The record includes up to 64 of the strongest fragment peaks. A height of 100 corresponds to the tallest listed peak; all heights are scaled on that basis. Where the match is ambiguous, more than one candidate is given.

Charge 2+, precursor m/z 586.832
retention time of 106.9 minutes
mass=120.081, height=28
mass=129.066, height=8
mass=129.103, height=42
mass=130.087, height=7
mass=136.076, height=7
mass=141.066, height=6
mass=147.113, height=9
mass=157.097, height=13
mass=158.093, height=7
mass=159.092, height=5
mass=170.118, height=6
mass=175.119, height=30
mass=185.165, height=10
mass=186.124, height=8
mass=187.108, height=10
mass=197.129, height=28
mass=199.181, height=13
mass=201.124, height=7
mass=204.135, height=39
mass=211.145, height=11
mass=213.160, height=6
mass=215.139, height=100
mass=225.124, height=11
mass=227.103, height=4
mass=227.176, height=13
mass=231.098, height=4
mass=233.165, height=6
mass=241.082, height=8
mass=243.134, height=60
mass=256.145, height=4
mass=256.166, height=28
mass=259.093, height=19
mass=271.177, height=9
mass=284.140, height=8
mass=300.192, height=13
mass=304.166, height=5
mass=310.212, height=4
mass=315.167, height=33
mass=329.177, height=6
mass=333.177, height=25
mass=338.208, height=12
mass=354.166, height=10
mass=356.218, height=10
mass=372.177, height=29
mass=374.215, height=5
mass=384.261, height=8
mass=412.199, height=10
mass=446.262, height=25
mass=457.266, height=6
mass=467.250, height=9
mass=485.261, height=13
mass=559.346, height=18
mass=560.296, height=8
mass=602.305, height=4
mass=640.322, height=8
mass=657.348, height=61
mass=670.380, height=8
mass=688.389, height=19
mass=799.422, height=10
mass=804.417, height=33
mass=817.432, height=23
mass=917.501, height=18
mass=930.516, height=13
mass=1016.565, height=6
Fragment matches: y1 175.12, y5 559.35, y6 688.39, y7 817.43, y8 930.52, b2 243.13, b3 356.22, b4 485.26, y1-NH3 158.09, y2-NH3 271.18, y3-NH3 384.26, y6-H2O 670.38, y7-H2O 799.42, b2-H2O 225.12, b3-H2O 338.21, b4-H2O 467.25, a2 215.14, a4 457.27, internal LQ[+0.9840]E-H2O 354.17, internal LQ[+0.9840]E 372.18
Peptide: ELLQ[+0.9840]ESALIR (0.99)
Modified residues: deamidation on Q4 | Intensity explained: 39% | Bonds covered: 5 of 9 | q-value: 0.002 | From protein: Heat shock protein 75 kDa, mitochondrial (Trap1, Q9CQN1) | Protein's organism: Mus musculus | Observed mass: 1171.649 Da

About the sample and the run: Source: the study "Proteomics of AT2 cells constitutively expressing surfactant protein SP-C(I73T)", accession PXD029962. The material is from Mus musculus. Sample conditions: strain: C57BL/6J; material: isolated lung alveolar type 2 cells; genotype: Sftpc I73T knock-in (I73T/CreERT). Proteolysis: trypsin. Spectra were acquired by HCD fragmentation; the instrument was Q Exactive HF.